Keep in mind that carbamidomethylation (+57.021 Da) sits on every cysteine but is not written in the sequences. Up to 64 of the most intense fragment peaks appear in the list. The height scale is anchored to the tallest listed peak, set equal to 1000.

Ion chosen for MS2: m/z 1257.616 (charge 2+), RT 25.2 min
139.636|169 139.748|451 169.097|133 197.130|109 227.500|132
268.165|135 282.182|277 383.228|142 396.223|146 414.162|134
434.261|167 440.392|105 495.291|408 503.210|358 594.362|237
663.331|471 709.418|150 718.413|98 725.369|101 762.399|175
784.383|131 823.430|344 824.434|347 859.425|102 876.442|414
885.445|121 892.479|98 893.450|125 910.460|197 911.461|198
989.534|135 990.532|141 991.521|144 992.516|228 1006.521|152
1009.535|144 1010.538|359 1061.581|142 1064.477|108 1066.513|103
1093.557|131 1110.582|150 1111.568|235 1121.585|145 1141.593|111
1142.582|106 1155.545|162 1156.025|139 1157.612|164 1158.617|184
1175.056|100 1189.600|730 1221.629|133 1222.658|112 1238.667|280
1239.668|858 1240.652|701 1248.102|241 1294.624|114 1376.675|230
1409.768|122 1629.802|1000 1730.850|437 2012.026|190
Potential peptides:
1. DSTQAPAITPQSQPASTDSSVAVQK: 60%
Observed mass: 2513.217 Da
Assigned peaks: 718.413 y7, 1189.600 y12, 1629.802 y16, 1730.850 y17, 2012.026 y20, 1006.521 y20(2+), 503.210 b5, 784.383 b8, 885.445 b9, 414.162 b4-18, 282.182 int. PAI, 383.228 int. PAIT

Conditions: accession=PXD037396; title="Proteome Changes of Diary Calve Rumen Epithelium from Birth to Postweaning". Species sampled: Bos taurus. The enzyme used for digestion was trypsin. Which instrument and fragmentation? Q Exactive HF and HCD.